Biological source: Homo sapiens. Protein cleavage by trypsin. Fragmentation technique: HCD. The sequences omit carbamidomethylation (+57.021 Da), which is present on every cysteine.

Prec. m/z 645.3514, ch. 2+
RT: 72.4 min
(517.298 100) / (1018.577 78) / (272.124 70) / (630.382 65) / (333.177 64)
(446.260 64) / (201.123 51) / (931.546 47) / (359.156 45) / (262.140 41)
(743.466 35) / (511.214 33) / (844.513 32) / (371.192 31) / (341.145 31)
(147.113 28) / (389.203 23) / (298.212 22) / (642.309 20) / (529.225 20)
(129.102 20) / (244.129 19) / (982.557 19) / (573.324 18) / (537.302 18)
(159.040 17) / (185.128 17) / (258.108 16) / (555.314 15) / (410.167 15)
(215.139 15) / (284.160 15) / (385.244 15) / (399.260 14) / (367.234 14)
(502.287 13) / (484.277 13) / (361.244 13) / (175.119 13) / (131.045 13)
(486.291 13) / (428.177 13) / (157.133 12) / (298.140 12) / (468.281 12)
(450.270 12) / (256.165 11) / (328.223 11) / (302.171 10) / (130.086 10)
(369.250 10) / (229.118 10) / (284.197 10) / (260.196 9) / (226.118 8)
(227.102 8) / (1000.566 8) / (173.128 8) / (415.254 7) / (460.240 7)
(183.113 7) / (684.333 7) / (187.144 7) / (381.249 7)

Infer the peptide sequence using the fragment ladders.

Given a precursor m/z of 645.3514 and a charge of 2+, the neutral mass equals 1288.688 Da.

Series: y; read from: C-terminus; start: water plus a proton (19.018):
y1 147.113: +128.095 = K
y2 262.140: +115.027 = D
y3 333.177: +71.037 = A
y4 446.260: +113.083 = L/I
y5 517.298: +71.038 = A
y6 630.382: +113.084 = L/I
y7 743.466: +113.084 = L/I
y8 844.513: +101.047 = T
y9 931.546: +87.033 = S
y10 1018.577: +87.031 = S
Remainder from the last y ion to MH+: 271.12 = a gap that could be D + R

b series, read from the N-terminus, starting from a proton (1.007):
b1 159.040: +158.033 = D with the terminal +43.01
b2 272.124: +113.084 = L/I
b3 359.156: +87.032 = S

Sequence matched: [Carbamyl]-DISSTLIALADK (theoretical mass 1288.687 Da). The steps do not tell L from I, so the letters chosen there are not shown by the ladders.

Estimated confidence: almost certain, 99%
Peak annotations: y5 = 517.298, y10 = 1018.577, b2 = 272.124, y6 = 630.382, y3 = 333.177, y4 = 446.260, int(IS) = 201.123, y9 = 931.546, b3 = 359.156, y2 = 262.140, y7 = 743.466, y8 = 844.513, int(ALAD) = 371.192, b3-H2O = 341.145, y1 = 147.113, int(ISST) = 389.203, int(LIA) = 298.212, b6-H2O = 642.309, b5-H2O = 529.225, y1-H2O = 129.102, a2 = 244.129, b1 = 159.040, int(IA) = 185.128, int(TL) = 215.139, int(STL-H2O) = 284.160, int(TLIA) = 399.260, a1 = 131.045, b4-H2O = 428.177, int(IA-CO) = 157.133, int(ALA) = 256.165, int(TLI) = 328.223, int(STL) = 302.171, y1-NH3 = 130.086, int(IALA) = 369.250, y10-H2O = 1000.566, int(IS-CO) = 173.128, int(STLI) = 415.254, int(IS-H2O) = 183.113, int(TL-CO) = 187.144